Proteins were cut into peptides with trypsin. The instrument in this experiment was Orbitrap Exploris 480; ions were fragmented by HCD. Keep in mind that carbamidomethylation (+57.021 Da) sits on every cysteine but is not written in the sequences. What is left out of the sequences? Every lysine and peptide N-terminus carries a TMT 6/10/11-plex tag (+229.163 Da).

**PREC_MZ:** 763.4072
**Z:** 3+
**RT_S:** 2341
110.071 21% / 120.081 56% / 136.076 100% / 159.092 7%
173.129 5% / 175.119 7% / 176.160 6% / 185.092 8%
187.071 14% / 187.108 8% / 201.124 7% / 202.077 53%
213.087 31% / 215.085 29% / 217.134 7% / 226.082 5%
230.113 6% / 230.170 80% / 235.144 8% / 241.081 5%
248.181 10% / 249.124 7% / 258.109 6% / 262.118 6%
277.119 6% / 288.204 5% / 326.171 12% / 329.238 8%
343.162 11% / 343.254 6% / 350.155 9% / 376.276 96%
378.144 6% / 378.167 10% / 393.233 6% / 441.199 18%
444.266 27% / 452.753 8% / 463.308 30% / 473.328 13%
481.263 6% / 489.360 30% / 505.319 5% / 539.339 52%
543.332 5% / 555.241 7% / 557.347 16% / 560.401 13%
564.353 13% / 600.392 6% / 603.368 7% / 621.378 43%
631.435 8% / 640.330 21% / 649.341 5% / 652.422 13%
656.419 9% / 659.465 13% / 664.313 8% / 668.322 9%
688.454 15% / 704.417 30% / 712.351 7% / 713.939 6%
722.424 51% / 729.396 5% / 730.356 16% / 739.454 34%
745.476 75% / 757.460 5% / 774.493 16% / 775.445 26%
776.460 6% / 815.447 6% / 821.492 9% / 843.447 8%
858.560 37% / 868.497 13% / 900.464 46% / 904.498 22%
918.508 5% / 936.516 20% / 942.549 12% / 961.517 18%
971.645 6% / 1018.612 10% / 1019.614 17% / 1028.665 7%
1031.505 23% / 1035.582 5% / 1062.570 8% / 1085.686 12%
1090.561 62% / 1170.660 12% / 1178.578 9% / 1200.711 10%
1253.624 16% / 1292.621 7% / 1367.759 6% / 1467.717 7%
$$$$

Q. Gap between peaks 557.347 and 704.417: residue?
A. The interval measures 147.070 and matches phenylalanine (F), residue mass 147.068.

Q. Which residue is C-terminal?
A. K, that is, lysine.

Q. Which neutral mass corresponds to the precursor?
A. From (m/z − 1.00728) × 3 we get 2287.200 Da.

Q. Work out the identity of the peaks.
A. y1 = 376.276, y2 = 463.308, y3 = 564.353, y4 = 621.378, y5 = 722.424, y6 = 821.492, y7 = 936.516, y8 = 1035.582, b1 = 329.238, b2 = 444.266, b3 = 557.347, b4 = 704.417, b6 = 904.498, b7 = 961.517, b8 = 1090.561, b9 = 1253.624, b11 = 1467.717, y4-H2O = 603.368, y7-H2O = 918.508, b3-H2O = 539.339, a8 = 1062.570, internal VT-CO = 173.129, internal EG = 187.071, internal VT = 201.124, internal AEG = 258.109, internal YVD = 378.167, immonium F = 120.081, immonium Y = 136.076, tag ion = 230.170

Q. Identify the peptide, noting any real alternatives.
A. VDLFAEGEYVDVTGTSK
P(correct): 0.99
Lower-ranked matches: -